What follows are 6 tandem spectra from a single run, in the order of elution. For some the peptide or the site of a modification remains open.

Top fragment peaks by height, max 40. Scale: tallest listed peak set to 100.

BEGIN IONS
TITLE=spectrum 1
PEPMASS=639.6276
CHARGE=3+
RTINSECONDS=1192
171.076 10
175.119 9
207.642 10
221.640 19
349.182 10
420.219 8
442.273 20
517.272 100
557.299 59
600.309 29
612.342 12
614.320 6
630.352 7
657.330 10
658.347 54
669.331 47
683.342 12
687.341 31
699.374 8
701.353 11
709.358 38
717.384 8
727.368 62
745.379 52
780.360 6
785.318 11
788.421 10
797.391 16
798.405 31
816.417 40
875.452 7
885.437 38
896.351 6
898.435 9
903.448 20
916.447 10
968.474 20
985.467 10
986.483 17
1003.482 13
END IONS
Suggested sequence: (tmtpro)-HDTSASTQST(ph)PASSR (high, 95%)
Formula: C67[13C]7H123N22[15N]2O33P; Calculated monoisotopic mass: 1915.8598 Da; Precursor mass error: +0.6 ppm; Explained intensity: 75%; Taxon: Rattus norvegicus; Neutral mass: 1915.861 Da
Ion assignments: 517.272: y(5), 727.368: b(4)-H2O, 557.299: b(2), 658.347: b(3), 745.379: b(4), 816.417: b(5), 885.437: b(6)-H2O, 687.341: y(7)-H3PO4, 798.405: b(5)-H2O, 600.309: y(6)-H3PO4, 442.273: b(1), 903.448: b(6), 221.640: b(1)²⁺, 986.483: b(7)-H2O, 1003.482: y(10)-H3PO4, 785.318: y(7), 349.182: y(3), 916.447: y(9)-H3PO4, 788.421: a(5), 175.119: y(1), 717.384: a(4), 420.219: y(4), 875.452: a(6), 630.352: a(3), 896.351: y(8)-NH3

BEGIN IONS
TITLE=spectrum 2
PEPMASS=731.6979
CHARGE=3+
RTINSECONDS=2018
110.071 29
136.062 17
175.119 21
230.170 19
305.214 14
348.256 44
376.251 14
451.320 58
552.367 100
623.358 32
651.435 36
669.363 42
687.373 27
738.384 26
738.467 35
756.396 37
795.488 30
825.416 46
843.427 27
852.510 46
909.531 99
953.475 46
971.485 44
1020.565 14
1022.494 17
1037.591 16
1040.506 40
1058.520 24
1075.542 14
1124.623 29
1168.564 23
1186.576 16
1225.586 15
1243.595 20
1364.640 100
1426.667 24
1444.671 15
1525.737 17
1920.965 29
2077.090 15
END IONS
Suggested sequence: (tmtpro)-ASSHS(ph)SQSQGGGSVTK(tmtpro) (moderate, 65%) or (tmtpro)-ASSHSS(ph)QSQGGGSVTK(tmtpro) (very low, 20%) or (tmtpro)-ASS(ph)HSSQSQGGGSVTK(tmtpro) (very low, 5%)
Neutral mass: 2192.072 Da
Ion assignments (best match): 552.367: y(2), 909.531: y(7), 451.320: y(1), 852.510: y(6), 348.256: a(1), 971.485: b(7)-H3PO4, 669.363: b(4)-H2O, 756.396: b(5)-H3PO4, 651.435: y(3), 738.467: y(4), 795.488: y(5), 110.071: imm(H), 1124.623: y(9), 687.373: b(4), 843.427: b(6)-H3PO4, 1058.520: b(8)-H3PO4, 1243.595: b(10)-H3PO4, 1186.576: b(9)-H3PO4, 1037.591: y(8), 1444.671: b(13)-H3PO4, 376.251: b(1), 1020.565: y(8)-NH3, 305.214: whole tag

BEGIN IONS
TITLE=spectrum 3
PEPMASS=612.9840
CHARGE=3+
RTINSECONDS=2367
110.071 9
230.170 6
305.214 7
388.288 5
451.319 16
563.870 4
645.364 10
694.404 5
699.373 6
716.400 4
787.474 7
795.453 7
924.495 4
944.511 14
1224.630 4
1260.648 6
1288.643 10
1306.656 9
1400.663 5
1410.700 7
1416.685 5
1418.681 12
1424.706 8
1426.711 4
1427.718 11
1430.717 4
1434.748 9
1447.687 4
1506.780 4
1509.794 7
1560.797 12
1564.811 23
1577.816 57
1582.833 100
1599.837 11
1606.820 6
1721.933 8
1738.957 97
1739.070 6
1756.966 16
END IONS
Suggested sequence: (tmtpro)-S(ph)RDAVETNEK(tmtpro) (high, 90%)
Formula: C61[13C]14H128N17[15N]4O29P; Calculated monoisotopic mass: 1835.9276 Da; Precursor mass error: +1.4 ppm; Explained intensity: 14%; Neutral mass: 1835.930 Da
Ion assignments: 451.319: y(1), 944.511: b(6)-H3PO4, 645.364: b(3)-H3PO4, 1288.643: b(9)-H3PO4, 795.453: y(4), 305.214: whole tag, 694.404: y(3), 716.400: b(4)-H3PO4, 924.495: y(5)

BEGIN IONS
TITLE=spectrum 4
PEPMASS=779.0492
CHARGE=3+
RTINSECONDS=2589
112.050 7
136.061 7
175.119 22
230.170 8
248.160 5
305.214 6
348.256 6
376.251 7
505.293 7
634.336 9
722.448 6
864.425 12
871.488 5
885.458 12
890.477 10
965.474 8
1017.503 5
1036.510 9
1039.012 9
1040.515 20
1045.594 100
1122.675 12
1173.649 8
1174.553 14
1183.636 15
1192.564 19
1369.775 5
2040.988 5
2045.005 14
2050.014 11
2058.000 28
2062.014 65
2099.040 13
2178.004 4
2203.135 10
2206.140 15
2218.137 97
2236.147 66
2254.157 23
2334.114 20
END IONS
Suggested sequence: (tmtpro)-AEETETASS(ph)PPEK(tmtpro)DR (high, 85%) or (tmtpro)-AEETETAS(ph)SPPEK(tmtpro)DR (very low, 10%)
Formula: C82[13C]14H158N21[15N]4O39P; Calculated monoisotopic mass: 2334.1237 Da; Precursor mass error: +0.9 ppm; Explained intensity: 30%; Taxon: Rattus norvegicus; Neutral mass: 2334.126 Da
Ion assignments (best match): 1045.594: y(6), 175.119: y(1), 1192.564: b(9)-H3PO4, 864.425: b(5), 1036.510: b(7), 634.336: b(3), 965.474: b(6), 505.293: b(2), 376.251: b(1), 348.256: a(1), 722.448: y(3), 305.214: whole tag, 871.488: PPEK(tmtpro)D internal

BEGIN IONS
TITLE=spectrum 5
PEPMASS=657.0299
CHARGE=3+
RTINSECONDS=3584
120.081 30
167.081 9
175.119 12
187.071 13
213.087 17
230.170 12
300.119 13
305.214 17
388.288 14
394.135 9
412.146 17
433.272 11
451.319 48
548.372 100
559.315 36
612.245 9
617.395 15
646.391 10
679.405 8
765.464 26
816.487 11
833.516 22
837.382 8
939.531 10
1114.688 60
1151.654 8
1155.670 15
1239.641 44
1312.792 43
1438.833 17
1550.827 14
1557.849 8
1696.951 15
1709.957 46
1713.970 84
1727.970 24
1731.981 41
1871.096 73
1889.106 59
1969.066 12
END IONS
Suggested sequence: (tmtpro)-QGS(ph)PTPALPEK(tmtpro)R (high, 90%)
Formula: C71[13C]14H144N19[15N]4O27P; Calculated monoisotopic mass: 1968.0691 Da; Precursor mass error: -0.6 ppm; Explained intensity: 24%; Neutral mass: 1968.068 Da
Ion assignments: 1114.688: y(7), 1312.792: y(9), 559.315: b(3)-H3PO4, 833.516: y(4), 305.214: whole tag, 1438.833: y(11)-H3PO4, 1969.066: precursor, 175.119: y(1), 816.487: y(4)-NH3, 433.272: b(1), 837.382: b(5)-H2O

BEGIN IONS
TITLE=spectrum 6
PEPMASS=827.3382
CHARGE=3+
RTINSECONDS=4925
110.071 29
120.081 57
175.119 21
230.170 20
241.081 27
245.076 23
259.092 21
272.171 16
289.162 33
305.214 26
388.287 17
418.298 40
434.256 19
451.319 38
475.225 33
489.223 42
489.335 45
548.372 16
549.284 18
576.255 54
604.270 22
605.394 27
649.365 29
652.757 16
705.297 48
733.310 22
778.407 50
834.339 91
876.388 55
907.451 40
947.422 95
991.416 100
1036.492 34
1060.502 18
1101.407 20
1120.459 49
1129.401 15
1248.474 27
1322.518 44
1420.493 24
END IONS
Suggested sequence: (tmtpro)-EDES(ph)EDESDILEESPC(cam)GR (very high, 98%)
Formula: C89[13C]7H152N23[15N]2O47PS; Calculated monoisotopic mass: 2478.9906 Da; Precursor mass error: +0.9 ppm; Explained intensity: 55%; Taxon: Rattus norvegicus; Neutral mass: 2478.993 Da
Ion assignments: 991.416: b(6)-H3PO4, 947.422: y(8), 834.339: y(7), 876.388: b(5)-H3PO4, 576.255: y(5), 1120.459: b(7)-H3PO4, 705.297: y(6), 1322.518: b(9)-H3PO4, 489.223: y(4), 241.081: EE-H2O internal, 305.214: whole tag, 1420.493: b(9), 245.076: DE internal, 175.119: y(1), 259.092: EE internal, 434.256: b(1), 1060.502: y(9), 549.284: b(2)

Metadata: Source organism: Rattus norvegicus. The sample: material: hippocampus; time: aged (70 weeks old at start); extract: phosphopeptide enrichment; tmt mix: ethanol gavage and water gavage rats; fraction: 11. Proteolysis was carried out with trypsin. MS/MS acquired on Q Exactive HF.